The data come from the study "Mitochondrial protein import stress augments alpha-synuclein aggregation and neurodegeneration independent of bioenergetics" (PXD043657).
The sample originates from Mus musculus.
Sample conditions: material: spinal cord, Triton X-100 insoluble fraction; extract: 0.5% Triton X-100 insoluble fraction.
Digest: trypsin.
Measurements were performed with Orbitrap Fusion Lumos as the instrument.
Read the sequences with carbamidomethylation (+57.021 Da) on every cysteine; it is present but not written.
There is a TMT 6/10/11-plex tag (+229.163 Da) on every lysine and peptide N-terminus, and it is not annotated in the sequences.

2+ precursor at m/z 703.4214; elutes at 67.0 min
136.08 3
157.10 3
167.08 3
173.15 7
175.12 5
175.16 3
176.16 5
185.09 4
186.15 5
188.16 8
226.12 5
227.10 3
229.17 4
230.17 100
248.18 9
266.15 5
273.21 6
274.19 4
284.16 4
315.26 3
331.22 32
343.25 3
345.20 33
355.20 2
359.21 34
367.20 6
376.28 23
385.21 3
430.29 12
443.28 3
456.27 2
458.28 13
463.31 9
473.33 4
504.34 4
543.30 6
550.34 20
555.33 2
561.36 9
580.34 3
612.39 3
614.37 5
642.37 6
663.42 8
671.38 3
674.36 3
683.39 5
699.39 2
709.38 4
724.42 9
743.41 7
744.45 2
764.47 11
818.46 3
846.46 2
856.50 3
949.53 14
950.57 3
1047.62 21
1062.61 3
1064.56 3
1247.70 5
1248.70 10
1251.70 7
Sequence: Q[Deamidated]PSVTISSK 99%
Mods: deamidation on Q1
Error: +3.7 ppm
Intensity explained: 54%
Bond coverage: 8 of 8
Protein: Neurofilament medium polypeptide (Nefm, P08553)
Location: 426-434
Protein's organism: Mus musculus
Precursor neutral mass: 1404.828 Da
Order not shown by the fragments: none
Assignments:
136.08 3 unassigned
157.10 3 unassigned
167.08 3 unassigned
173.15 7 unassigned
175.12 5 unassigned
175.16 3 unassigned
176.16 5 unassigned
185.09 4 unassigned
186.15 5 unassigned
188.16 8 unassigned
226.12 5 unassigned
227.10 3 unassigned
229.17 4 unassigned
230.17 100 intact tag
248.18 9 unassigned
266.15 5 internal PSV-H2O
273.21 6 unassigned
274.19 4 unassigned
284.16 4 internal PSV
315.26 3 unassigned
331.22 32 a1
343.25 3 unassigned
345.20 33 unassigned
355.20 2 unassigned
359.21 34 b1
367.20 6 unassigned
376.28 23 y1
385.21 3 internal PSVT
430.29 12 unassigned
443.28 3 unassigned
456.27 2 b2
458.28 13 unassigned
463.31 9 y2
473.33 4 unassigned
504.34 4 unassigned
543.30 6 b3
550.34 20 y3
555.33 2 unassigned
561.36 9 unassigned
580.34 3 unassigned
612.39 3 unassigned
614.37 5 a4
642.37 6 b4
663.42 8 y4
671.38 3 unassigned
674.36 3 unassigned
683.39 5 unassigned
699.39 2 unassigned
709.38 4 unassigned
724.42 9 unassigned
743.41 7 b5
744.45 2 unassigned
764.47 11 y5
818.46 3 unassigned
846.46 2 unassigned
856.50 3 b6
949.53 14 unassigned
950.57 3 y7
1047.62 21 y8
1062.61 3 unassigned
1064.56 3 unassigned
1247.70 5 unassigned
1248.70 10 unassigned
1251.70 7 unassigned